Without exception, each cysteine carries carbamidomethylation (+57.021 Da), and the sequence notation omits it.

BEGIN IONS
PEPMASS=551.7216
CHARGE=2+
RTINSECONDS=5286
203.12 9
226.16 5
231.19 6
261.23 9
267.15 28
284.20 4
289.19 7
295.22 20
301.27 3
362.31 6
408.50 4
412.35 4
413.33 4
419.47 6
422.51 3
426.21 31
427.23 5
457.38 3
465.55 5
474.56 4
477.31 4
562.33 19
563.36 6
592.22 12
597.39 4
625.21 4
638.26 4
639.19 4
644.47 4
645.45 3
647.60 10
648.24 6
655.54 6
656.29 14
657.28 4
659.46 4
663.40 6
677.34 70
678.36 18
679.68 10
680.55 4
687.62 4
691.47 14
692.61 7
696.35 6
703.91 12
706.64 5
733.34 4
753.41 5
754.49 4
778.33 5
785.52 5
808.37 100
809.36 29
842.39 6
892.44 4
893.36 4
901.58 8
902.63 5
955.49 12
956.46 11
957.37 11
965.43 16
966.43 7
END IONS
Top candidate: M(+15.99)FMDDWNK
Assignment confidence: 99%
Other candidates: none found
PTMs: oxidation on M1
Precursor mass error: +2.4 ppm
Intensity explained: 56%
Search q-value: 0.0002
Measured neutral mass: 1101.429 Da
Peak labels: 261.23 y2 | 267.15 a2 | 295.22 b2 | 426.21 b3 | 427.23 b3 13C | 562.33 y4 | 563.36 y4 13C | 638.26 b5-H2O | 656.29 b5 | 657.28 b5 13C | 677.34 y5 | 678.36 y5 13C | 808.37 y6 | 809.36 y6 13C | 842.39 b6 | 955.49 y7

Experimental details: Sample details: organism: Bdellovibrio bacteriovorus; material: cells; extract: sucrose gradient top fraction (soluble cytosolic proteins); method: LTQ Orbitrap Velos, CID, 120 min stepped gradient. Protease used: trypsin. Which fragmentation method? CID. Fragments were measured at unit resolution, so match them within 0.5 m/z.